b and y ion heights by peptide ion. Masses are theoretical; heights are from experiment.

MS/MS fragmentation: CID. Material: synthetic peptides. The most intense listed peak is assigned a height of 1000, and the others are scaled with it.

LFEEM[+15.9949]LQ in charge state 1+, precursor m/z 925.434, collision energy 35
779.364 1000 b6
666.280 360 b5
519.245 120 b4
407.196 90 y3
665.281 70 y5
390.202 60 b3
536.238 40 y4
812.349 20 y6
261.160 10 b2

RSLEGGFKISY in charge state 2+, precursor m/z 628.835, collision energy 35
494.782 1000 b9²⁺
486.267 930 b4
875.473 490 b8
747.378 450 b7
538.298 350 b10²⁺
600.310 90 b6
988.557 80 b9
269.113 70 y2
771.404 50 y7
438.240 40 b8²⁺
510.292 40 y4
382.197 30 y3
543.289 30 b5
329.184 20 y5²⁺
357.224 20 b3
182.081 10 y1
300.659 10 b6²⁺
657.361 10 y5

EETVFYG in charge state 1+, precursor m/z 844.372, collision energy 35
769.340 1000 b6
606.277 615 b5
459.209 292 b4
386.171 92 y3
586.287 92 y5
360.140 62 b3
485.239 46 y4
259.092 31 b2

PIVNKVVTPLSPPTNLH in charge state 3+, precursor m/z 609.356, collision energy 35
678.357 1000 y6
488.267 857 y9²⁺
574.856 771 b11²⁺
765.389 600 y7
808.462 571 y15²⁺
851.535 514 b8
339.682 486 y6²⁺
581.304 343 y5
538.790 286 y10²⁺
531.340 257 b10²⁺
750.487 229 b7
835.996 229 b16²⁺
383.204 171 y3
588.325 171 y11²⁺
426.271 143 b8²⁺
474.797 143 b9²⁺
552.350 143 b5
758.928 143 y14²⁺
975.526 143 y9
1148.704 143 b11
1061.672 114 b10
211.144 86 b2
623.382 86 b12²⁺
878.473 86 y8
651.419 57 b6
701.906 57 y13²⁺
722.432 57 b14²⁺
779.454 57 b15²⁺
310.213 29 b3
375.747 29 b7²⁺
424.255 29 b4
484.251 29 y4
865.004 29 y16²⁺

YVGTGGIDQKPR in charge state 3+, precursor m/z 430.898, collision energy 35
514.778 1000 y10²⁺
263.139 150 b2
136.589 40 y2²⁺
264.666 30 y4²⁺
564.312 30 y11²⁺
435.743 20 y8²⁺
486.267 20 y9²⁺
528.325 10 y4

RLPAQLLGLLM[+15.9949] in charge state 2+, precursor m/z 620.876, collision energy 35
962.615 1000 b9
792.509 680 b7
1075.699 680 b10
538.353 620 b10²⁺
279.137 610 y2
481.811 610 b9²⁺
449.243 450 y4
679.425 260 b6
675.411 250 y6
562.327 230 y5
971.559 200 y9
566.341 190 b5
849.531 150 b8
270.192 110 b2
392.221 100 y3
438.282 100 b4
425.269 90 b8²⁺
803.470 30 y7
283.674 20 b5²⁺
340.216 20 b6²⁺

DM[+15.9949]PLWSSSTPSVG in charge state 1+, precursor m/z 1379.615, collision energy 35
1021.430 1000 b9
1304.583 830 b12
1117.552 450 y11
659.286 180 b5
746.318 150 b6
833.350 130 b7
907.416 120 y9
721.336 110 y8
920.382 100 b8
1205.514 70 b11
1118.482 60 b10
1264.588 50 y12
473.206 40 b4

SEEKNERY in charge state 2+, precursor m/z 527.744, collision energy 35
419.706 1000 y6²⁺
437.207 673 b7²⁺
581.268 635 y4
709.363 327 y5
838.405 269 y6
217.082 231 b2
338.182 231 y2
467.225 154 y3
355.185 135 y5²⁺
182.081 115 y1
346.124 115 b3
474.219 115 b4
717.305 77 b6
484.228 58 y7²⁺
359.156 38 b6²⁺
588.262 38 b5
873.406 38 b7

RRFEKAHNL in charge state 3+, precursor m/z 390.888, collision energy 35
463.259 1000 b7²⁺
520.281 195 b8²⁺
246.145 98 y2
295.164 73 b4²⁺
454.241 73 y4
313.210 49 b2

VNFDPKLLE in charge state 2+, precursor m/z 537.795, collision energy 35
861.472 1000 y7
464.269 825 b8²⁺
599.376 684 y5
927.530 614 b8
214.119 526 b2
714.403 474 y6
476.214 333 b4
814.446 263 b7
261.145 193 y2
361.187 193 b3
502.324 193 y4
407.727 140 b7²⁺
431.239 140 y7²⁺
488.261 140 y8²⁺
975.515 70 y8
573.267 53 b5
701.362 53 b6
374.229 35 y3
300.192 18 y5²⁺

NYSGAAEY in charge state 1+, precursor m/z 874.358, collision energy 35
693.284 1000 b7
597.251 514 y6
564.241 403 b6
493.204 264 b5
510.219 125 y5
760.315 83 y7
278.114 28 b2
311.124 28 y2
453.198 14 y4

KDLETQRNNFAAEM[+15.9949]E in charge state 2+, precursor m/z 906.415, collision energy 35
759.371 1000 b13²⁺
832.888 530 b14²⁺
1317.655 470 b11
1246.617 410 b10
1388.692 350 b12
842.368 290 y14²⁺
694.849 250 b12²⁺
1099.549 210 b9
1326.574 190 y11
566.213 180 y5
1517.734 170 b13
871.463 140 b7
659.331 130 b11²⁺
1568.701 130 y13
1097.468 120 y9
295.096 90 y2
495.176 90 y4
713.281 90 y6
424.138 80 y3
613.267 80 y10²⁺
486.256 70 b4
985.506 70 b8
1225.527 70 y10
784.854 50 y13²⁺
1455.617 50 y12
1683.728 50 y14
587.304 40 b5
623.812 40 b10²⁺
715.362 40 b6
728.312 40 y12²⁺
827.324 40 y7
941.367 30 y8
357.213 20 b3
550.278 20 b9²⁺
663.791 20 y11²⁺
549.238 10 y9²⁺